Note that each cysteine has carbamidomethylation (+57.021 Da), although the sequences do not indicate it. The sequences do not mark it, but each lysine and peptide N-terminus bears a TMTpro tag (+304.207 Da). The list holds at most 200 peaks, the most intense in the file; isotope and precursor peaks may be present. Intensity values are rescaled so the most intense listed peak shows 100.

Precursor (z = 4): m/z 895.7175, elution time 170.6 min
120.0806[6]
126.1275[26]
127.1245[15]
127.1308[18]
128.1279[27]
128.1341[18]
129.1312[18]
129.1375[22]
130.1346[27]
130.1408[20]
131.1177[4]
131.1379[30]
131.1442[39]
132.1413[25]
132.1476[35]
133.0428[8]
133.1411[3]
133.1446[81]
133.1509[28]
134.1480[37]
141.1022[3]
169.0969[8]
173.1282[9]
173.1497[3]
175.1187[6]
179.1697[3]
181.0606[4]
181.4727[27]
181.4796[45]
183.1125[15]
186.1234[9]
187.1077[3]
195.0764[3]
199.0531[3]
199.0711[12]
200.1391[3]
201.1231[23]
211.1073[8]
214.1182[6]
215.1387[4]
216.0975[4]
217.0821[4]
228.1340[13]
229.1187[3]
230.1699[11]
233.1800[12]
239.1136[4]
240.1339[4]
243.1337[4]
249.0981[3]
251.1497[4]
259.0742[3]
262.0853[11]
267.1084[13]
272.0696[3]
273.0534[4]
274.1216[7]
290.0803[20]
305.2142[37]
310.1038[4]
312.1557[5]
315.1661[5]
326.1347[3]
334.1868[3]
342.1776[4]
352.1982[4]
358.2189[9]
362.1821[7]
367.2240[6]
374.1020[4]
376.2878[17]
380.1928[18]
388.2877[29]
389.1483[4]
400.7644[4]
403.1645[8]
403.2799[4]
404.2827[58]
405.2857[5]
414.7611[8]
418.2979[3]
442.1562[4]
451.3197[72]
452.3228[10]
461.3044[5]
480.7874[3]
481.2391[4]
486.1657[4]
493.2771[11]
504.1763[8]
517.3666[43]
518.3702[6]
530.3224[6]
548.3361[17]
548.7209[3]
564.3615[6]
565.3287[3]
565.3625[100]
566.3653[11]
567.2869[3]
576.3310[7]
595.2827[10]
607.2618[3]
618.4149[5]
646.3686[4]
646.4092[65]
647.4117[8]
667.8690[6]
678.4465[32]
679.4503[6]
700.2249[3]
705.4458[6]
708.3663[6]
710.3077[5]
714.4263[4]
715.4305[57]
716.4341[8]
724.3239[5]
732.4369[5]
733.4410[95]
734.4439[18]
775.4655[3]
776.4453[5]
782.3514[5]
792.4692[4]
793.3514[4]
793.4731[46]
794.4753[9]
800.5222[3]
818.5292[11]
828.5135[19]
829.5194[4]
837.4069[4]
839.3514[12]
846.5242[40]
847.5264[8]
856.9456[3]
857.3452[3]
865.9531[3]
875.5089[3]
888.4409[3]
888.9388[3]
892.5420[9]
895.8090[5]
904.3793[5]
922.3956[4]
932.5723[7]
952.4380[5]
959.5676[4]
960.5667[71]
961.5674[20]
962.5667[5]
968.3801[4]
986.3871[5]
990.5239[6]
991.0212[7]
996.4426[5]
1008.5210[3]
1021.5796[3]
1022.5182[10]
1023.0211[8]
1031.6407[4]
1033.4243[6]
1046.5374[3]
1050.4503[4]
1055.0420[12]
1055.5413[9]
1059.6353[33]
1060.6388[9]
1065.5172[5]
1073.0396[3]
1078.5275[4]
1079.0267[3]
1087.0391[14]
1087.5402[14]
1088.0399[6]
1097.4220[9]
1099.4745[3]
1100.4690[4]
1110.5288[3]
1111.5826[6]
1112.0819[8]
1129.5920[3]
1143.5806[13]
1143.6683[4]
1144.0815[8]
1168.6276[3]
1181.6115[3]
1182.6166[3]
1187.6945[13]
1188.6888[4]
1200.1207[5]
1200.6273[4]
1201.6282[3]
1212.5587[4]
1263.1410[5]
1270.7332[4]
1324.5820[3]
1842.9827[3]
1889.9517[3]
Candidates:
- VLESINVQM[Oxidation]DENTLHEILCEVDLNK (confident, 99%)
Elemental formula: C141[13C]14H257N35[15N]4O52S2; Calculated mass: 3578.8457 Da; Bond coverage: 18 of 24; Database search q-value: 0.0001; Taxon: Mus musculus; Precursor neutral mass: 3578.841 Da; Residues whose order the peaks leave open: M9-H15
Peak identities: reporter ion (126.1275); reporter ion (127.1245); reporter ion (127.1308); reporter ion (128.1279); reporter ion (128.1341); reporter ion (129.1312); reporter ion (129.1375); reporter ion (130.1346); reporter ion (130.1408); reporter ion (131.1379); reporter ion (131.1442); reporter ion (132.1413); reporter ion (132.1476); C(cam) immonium (133.0428); reporter ion (133.1411); reporter ion (133.1446); reporter ion (133.1509); reporter ion (134.1480); internal SI-CO (173.1282); internal SI-H2O (183.1125); internal NV-CO (186.1234); internal ES-H2O (199.0711); internal IN-CO (200.1391); internal SI (201.1231); internal EV-H2O (211.1073); internal NV (214.1182); internal TL (215.1387); internal NT (216.0975); internal ES (217.0821); internal IN (228.1340); internal EV (229.1187); internal HE-CO (239.1136); internal LE (243.1337); internal HE-H2O (249.0981); internal LH (251.1497); internal CE-CO (262.0853); internal HE (267.1084); internal CE-H2O (272.0696); internal LC (274.1216); internal CE (290.0803); whole tag (305.2142); internal SIN (315.1661); internal TLH-H2O (334.1868); internal NVQ (342.1776); internal TLH (352.1982); internal LHE-H2O (362.1821); a1 (376.2878); internal LHE (380.1928); internal CEV (389.1483); internal LCE (403.1645); b1 (404.2827); b1 13C (405.2857); y1 (451.3197); y1 13C (452.3228); internal TLHE (481.2391); internal LHEI (493.2771); internal CEVD (504.1763); b2 (517.3666); b2 13C (518.3702); y2-NH3 (548.3361); y2 (565.3625); y2 13C (566.3653); a3 (618.4149); b3 (646.4092); b3 13C (647.4117); y3 (678.4465); y3 13C (679.4503); a4 (705.4458); b4-H2O (715.4305); b4-H2O 13C (716.4341); b4 (733.4410); b4 13C (734.4439); y4-H2O (775.4655); y4-NH3 (776.4453); y4 (793.4731); y4 13C (794.4753); a5 (818.5292); b5-H2O (828.5135); b5-H2O 13C (829.5194); b5 (846.5242); b5 13C (847.5264); y5-NH3 (875.5089); y5 (892.5420); a6 (932.5723); b6 (960.5667); b6 13C (961.5674); b6 13C2 (962.5667); y6 (1021.5796); b15++ (1022.5182); b15++ 13C (1023.0211); a7 (1031.6407); b7 (1059.6353); b7 13C (1060.6388); b16-NH3++ (1078.5275); b16-NH3++ 13C (1079.0267); b16++ (1087.0391); b16++ 13C (1087.5402); b16++ 13C2 (1088.0399); b17++ (1143.5806); b17++ 13C (1144.0815); y7 (1181.6115); y7 13C (1182.6166); b8 (1187.6945); b8 13C (1188.6888); b18++ (1200.1207); b18++ 13C (1200.6273); b9-CH4SO (1270.7332); b14-CH4SO (1842.9827); b14-NH3 (1889.9517)

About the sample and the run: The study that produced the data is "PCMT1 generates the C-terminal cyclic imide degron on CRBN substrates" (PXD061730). The study's record names Homo sapiens and Mus musculus. Recorded for this sample: run type: fraction series; material: hippocampus; tmt channels: wild type and Crbn knockout mice (4 each); fraction: 14. Proteins were proteolysed with trypsin. The instrument was Orbitrap Eclipse, and the fragmentation method was HCD.